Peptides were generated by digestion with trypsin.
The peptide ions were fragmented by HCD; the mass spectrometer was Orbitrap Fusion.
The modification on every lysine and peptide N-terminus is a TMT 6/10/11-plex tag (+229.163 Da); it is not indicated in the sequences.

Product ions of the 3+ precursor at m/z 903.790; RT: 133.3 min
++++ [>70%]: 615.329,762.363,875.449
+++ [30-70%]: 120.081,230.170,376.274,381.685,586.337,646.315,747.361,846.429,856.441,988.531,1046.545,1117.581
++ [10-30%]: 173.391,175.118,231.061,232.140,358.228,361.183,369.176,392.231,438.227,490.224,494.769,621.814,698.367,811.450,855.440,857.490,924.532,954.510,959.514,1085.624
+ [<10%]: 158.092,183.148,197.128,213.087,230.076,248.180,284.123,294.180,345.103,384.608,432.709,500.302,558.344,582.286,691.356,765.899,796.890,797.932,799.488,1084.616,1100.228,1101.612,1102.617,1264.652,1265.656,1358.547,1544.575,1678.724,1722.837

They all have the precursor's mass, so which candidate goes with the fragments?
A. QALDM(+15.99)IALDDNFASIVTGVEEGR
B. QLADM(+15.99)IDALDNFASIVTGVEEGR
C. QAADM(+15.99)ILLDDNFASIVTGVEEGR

C
Compare the matched b and y ions: 14 for A, 12 for B and 18 for C.

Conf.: very strong, 99%
Marked peaks: 120.081 = imm(F), 158.092 = y1-NH3, 175.118 = y1, 230.076 = DN internal, 230.170 = whole tag, 231.061 = DD internal, 232.140 = y2, 345.103 = DDN internal, 358.228 = b1, 361.183 = y3, 490.224 = y4, 500.302 = b3, 615.329 = b4, 646.315 = y6, 698.367 = b5-CH4SO, 747.361 = y7, 762.363 = b5, 811.450 = b6-CH4SO, 846.429 = y8, 875.449 = b6, 924.532 = b7-CH4SO, 959.514 = y9, 988.531 = b7, 1046.545 = y10, 1101.612 = b8, 1102.617 = b8 M+1, 1117.581 = y11, 1264.652 = y12, 1265.656 = y12 M+1